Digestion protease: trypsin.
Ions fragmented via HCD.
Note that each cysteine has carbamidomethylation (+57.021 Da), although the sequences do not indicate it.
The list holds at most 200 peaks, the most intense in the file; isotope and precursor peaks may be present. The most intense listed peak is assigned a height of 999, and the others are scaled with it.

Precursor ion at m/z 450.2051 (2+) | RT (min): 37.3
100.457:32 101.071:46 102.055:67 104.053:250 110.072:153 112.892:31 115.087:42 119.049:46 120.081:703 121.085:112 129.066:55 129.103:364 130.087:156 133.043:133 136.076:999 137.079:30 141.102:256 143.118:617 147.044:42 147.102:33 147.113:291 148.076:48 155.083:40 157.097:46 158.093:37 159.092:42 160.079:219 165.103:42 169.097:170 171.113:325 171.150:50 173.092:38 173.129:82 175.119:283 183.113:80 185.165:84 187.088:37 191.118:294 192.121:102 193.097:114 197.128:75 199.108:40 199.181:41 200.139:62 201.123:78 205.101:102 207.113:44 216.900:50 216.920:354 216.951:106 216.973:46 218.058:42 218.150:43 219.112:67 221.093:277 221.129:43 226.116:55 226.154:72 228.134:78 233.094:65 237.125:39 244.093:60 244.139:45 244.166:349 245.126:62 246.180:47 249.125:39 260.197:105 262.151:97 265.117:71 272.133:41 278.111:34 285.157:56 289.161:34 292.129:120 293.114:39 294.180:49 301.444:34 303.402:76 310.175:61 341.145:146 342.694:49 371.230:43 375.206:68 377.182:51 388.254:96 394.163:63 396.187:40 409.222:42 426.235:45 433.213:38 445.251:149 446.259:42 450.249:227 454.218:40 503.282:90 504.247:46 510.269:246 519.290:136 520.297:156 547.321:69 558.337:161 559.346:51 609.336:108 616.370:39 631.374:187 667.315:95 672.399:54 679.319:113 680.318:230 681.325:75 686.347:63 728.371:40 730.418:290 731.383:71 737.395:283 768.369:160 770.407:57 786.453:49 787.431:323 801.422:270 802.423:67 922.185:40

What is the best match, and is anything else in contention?
MTYEMPK
Match probability: 99%

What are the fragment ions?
{"102.055": "imm(E)", "104.053": "imm(M)", "129.103": "y1-H2O", "130.087": "y1-NH3", "136.076": "imm(Y)", "137.079": "imm(Y) iso1", "147.113": "y1", "205.101": "a2", "226.154": "y2-H2O", "233.094": "b2", "244.166": "y2", "375.206": "y3", "504.247": "y4", "667.315": "y5", "768.369": "y6"}
Likely co-fragmented peptide: YGAVTFSR, charge 2, m/z 450.73; its peaks: y1 175.119, b2 221.093, y2 262.151, b3 292.129, y3 409.222, y4 510.269, y5 609.336, y7 737.395